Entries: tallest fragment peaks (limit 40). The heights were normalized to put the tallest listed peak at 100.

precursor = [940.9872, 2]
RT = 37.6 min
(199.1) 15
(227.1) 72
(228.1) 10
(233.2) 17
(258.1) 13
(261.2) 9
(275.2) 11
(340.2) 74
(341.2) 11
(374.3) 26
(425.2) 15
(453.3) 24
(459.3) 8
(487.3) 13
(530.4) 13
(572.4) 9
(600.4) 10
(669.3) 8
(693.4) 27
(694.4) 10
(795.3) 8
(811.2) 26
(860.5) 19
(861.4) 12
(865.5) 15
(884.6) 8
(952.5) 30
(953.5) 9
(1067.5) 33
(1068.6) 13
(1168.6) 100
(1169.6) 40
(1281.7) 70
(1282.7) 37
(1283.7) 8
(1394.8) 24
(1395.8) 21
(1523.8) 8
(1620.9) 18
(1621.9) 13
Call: IFPEIITDSGDYGVVQK
Posterior probability: 99%
Competing matches: none found
PTMs: none; Formula: C86H133N19O28; Monoisotopic mass: 1879.9567 Da; Mass error: +1.6 ppm; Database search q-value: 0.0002; Neutral mass: 1879.960 Da; Order taken from the database: G10-D11, G13-V14, Q16-K17
What each peak is: 233.2 = a2; 258.1 = y2-NH3; 261.2 = b2; 275.2 = y2; 340.2 = b3-H2O; 374.3 = y3; 459.3 = a4; 487.3 = b4; 530.4 = y5; 572.4 = a5; 600.4 = b5; 693.4 = y6; 694.4 = y6 M+1; 811.2 = y15^2; 865.5 = y8; 884.6 = y16^2; 952.5 = y9; 953.5 = y9 M+1; 1067.5 = y10; 1068.6 = y10 M+1; 1168.6 = y11; 1169.6 = y11 M+1; 1281.7 = y12; 1282.7 = y12 M+1; 1394.8 = y13; 1395.8 = y13 M+1; 1523.8 = y14; 1620.9 = y15; 1621.9 = y15 M+1

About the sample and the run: Experimental condition: organism: enrichment culture (Acetobacterium wieringae and Comamonas sp.); material: cells; medium: H2/bicarbonate minimal medium; treatment: isoprene; time: 10 days. Digestion protease: trypsin. Mass spectrometer Orbitrap Fusion Lumos, fragmentation HCD. Fragment masses are of low resolution, good to about 0.5 m/z.